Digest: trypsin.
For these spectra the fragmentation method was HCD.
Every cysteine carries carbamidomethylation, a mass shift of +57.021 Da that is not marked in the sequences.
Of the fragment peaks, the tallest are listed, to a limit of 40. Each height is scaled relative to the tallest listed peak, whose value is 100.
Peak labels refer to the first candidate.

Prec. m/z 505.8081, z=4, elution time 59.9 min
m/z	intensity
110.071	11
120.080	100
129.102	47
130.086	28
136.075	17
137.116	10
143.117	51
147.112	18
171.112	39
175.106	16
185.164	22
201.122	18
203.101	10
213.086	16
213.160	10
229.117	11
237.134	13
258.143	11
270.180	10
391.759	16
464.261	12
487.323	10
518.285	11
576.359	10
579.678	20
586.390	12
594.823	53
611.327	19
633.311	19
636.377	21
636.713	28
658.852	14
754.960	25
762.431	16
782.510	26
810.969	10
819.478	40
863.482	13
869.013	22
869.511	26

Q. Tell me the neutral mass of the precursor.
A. 2019.203 Da, obtained as 4 × (m/z − 1.00728).

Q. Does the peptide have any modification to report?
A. No, none.

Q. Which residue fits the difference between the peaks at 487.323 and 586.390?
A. Difference 99.067, in line with valine (V) (residue mass 99.068).

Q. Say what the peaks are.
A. 147.112 y1 +K; 487.323 y4 +VLQ; 586.390 y5 +V; 782.510 y7 +PV; 391.759 y7²⁺; 754.960 y14²⁺; 819.478 y15²⁺ +E; 869.013 y16²⁺ +V; 579.678 y16³⁺; 636.377 y18³⁺ +GL; 171.112 b2 +IG; 129.102 y1-H2O; 130.086 y1-NH3; 258.143 y2-NH3; 810.969 y15-NH3²⁺; 143.117 a2; 270.180 internal GLV; 636.713 y18³⁺+i; 869.511 y16²⁺+i

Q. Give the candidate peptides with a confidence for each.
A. IGLVEDLNKGAKPVVVLQK [99%]

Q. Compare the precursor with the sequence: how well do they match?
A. Calc. m/z 505.8096, error -2.9 ppm.